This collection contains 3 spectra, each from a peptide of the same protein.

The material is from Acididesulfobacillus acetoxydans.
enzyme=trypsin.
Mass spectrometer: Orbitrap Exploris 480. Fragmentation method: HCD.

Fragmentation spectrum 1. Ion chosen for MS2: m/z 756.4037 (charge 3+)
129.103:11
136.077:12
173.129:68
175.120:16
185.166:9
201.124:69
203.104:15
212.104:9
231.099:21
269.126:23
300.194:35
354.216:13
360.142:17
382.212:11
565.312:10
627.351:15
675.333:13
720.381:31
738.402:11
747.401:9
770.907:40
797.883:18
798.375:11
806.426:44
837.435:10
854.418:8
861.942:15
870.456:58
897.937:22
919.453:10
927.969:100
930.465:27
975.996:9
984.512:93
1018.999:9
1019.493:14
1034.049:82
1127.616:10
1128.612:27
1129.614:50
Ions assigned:
| m/z | ion |
|---|---|
| 175.12 | y1 +R |
| 837.44 | y8 |
| 627.35 | y11 2+ +FRI |
| 720.38 | y13 2+ +GE |
| 770.91 | y14 2+ +T |
| 806.43 | y15 2+ +A |
| 870.46 | y16 2+ +Q |
| 927.97 | y17 2+ +D |
| 984.51 | y18 2+ +L |
| 1034.05 | y19 2+ +V |
| 201.12 | b2 +TV |
| 300.19 | b3 +V |
| 861.94 | y16-NH3 2+ |
| 919.45 | y17-NH3 2+ |
| 976.00 | y18-NH3 2+ |
| 173.13 | a2 |
| 212.10 | PN internal |
| 269.13 | PNG internal |
| 382.21 | IPNG internal |
Assignment: TVVLDQATGEFRIPNGSIGHR
Reliability: 0.99
Could also be: none

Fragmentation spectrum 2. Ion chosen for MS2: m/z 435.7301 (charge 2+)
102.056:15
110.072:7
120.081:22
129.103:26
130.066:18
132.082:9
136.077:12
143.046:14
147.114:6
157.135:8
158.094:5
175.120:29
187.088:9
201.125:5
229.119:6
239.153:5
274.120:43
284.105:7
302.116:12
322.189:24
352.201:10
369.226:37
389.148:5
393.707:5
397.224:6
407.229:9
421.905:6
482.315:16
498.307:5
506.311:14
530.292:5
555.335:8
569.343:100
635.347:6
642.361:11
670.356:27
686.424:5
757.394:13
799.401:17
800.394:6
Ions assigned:
| m/z | ion |
|---|---|
| 175.12 | y1 +R |
| 369.23 | y3 +PP |
| 482.32 | y4 +L |
| 569.34 | y5 +S |
| 302.12 | b2 +DW |
| 389.15 | b3 +S |
| 158.09 | y1-NH3 |
| 352.20 | y3-NH3 |
| 284.11 | b2-H2O |
| 274.12 | a2 |
| 201.13 | SL internal |
Assignment: DWSLPPR
Reliability: 0.95
Could also be: none

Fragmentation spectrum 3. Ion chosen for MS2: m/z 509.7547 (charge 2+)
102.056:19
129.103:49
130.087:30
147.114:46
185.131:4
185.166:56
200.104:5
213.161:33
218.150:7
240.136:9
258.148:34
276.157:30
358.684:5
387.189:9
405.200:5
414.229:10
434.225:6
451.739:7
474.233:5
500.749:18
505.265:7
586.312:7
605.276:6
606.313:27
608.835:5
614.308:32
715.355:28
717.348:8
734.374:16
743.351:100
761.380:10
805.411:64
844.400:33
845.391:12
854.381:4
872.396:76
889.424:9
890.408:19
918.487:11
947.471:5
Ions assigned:
| m/z | ion |
|---|---|
| 147.11 | y1 +K |
| 276.16 | y2 +E |
| 405.20 | y3 +E |
| 605.28 | y5 +AE |
| 761.38 | y6 +R |
| 947.47 | y7 +W |
| 474.23 | y7 2+ |
| 414.23 | b3 +AWR |
| 614.31 | b5 +AE |
| 743.35 | b6 +E |
| 872.40 | b7 +E |
| 129.10 | y1-H2O |
| 130.09 | y1-NH3 |
| 258.15 | y2-H2O |
| 387.19 | y3-H2O |
| 854.38 | b7-H2O |
| 586.31 | a5 |
| 715.36 | a6 |
| 844.40 | a7 |
| 500.75 | p-H2O 2+ |
| 102.06 | imm(E) |
Assignment: AWRAEEEK
Reliability: 0.99
Could also be: none
Probable co-eluting peptide: VLAQTASEAK (2+, m/z 509.28): b2 213.16, y2 218.15, y4 434.23, y5 505.27, y6 606.31, y7 734.37, y8 805.41

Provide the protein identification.
nitrate reductase (quinone) (DEACI_1355, A0A8S0WF62).

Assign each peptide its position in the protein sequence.
TVVLDQATGEFRIPNGSIGHR (375-395), DWSLPPR (587-593), AWRAEEEK (963-970).

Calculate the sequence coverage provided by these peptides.
3% of the protein: 36 of 1228 residues.